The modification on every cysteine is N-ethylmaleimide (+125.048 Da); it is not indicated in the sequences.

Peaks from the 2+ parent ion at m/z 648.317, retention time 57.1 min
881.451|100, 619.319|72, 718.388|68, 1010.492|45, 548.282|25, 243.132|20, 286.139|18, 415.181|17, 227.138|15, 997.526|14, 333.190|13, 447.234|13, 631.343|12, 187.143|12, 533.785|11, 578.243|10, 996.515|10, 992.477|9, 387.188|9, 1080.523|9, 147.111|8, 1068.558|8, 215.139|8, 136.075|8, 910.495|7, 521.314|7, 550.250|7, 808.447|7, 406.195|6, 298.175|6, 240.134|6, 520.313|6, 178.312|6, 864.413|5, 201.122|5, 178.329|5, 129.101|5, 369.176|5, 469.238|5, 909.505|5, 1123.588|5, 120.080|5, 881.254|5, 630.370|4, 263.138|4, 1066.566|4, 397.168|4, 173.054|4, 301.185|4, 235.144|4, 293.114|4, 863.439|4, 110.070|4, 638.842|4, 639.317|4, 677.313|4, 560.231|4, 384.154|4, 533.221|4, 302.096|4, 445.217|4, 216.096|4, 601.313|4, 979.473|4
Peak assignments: 129.101 -> y1-H2O, 136.075 -> Imm-Y, 147.111 -> y1, 173.054 -> b2, 215.139 -> internal LE-CO, 216.096 -> internal TN, 235.144 -> internal YV-CO, 243.132 -> internal LE, 263.138 -> internal YV, 286.139 -> b3, 293.114 -> internal EY, 333.190 -> y2, 387.188 -> a4, 397.168 -> b4-H2O, 406.195 -> internal LEY, 415.181 -> b4, 447.234 -> y3, 548.282 -> y4, 550.250 -> a5, 560.231 -> b5-H2O, 578.243 -> b5, 601.313 -> y5-H2O, 619.319 -> y5, 639.317 -> p-H2O^2, 677.313 -> b6, 718.388 -> y6, 863.439 -> y7-H2O, 881.451 -> y7, 992.477 -> y8-H2O, 1010.492 -> y8
Candidates, best first:
* GDLEYVATNWK (almost certain)
PTMs: none | Elemental formula: C59H86N14O19 | Cleavages seen: 9 of 10 | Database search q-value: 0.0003

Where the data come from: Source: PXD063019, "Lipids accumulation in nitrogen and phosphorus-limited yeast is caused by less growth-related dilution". Organisms in this study: Yarrowia lipolytica and Rhodotorula toruloides. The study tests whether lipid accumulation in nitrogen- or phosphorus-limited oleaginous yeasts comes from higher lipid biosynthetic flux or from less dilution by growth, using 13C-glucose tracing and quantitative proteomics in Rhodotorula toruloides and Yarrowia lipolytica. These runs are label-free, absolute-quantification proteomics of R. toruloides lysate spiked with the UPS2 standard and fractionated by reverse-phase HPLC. Conditions of this sample: strain: IFO0880; material: cells; method: label-free data-dependent acquisition, Orbitrap Fusion Lumos. Proteins were subjected to digestion with trypsin. The spectra were recorded with HCD fragmentation.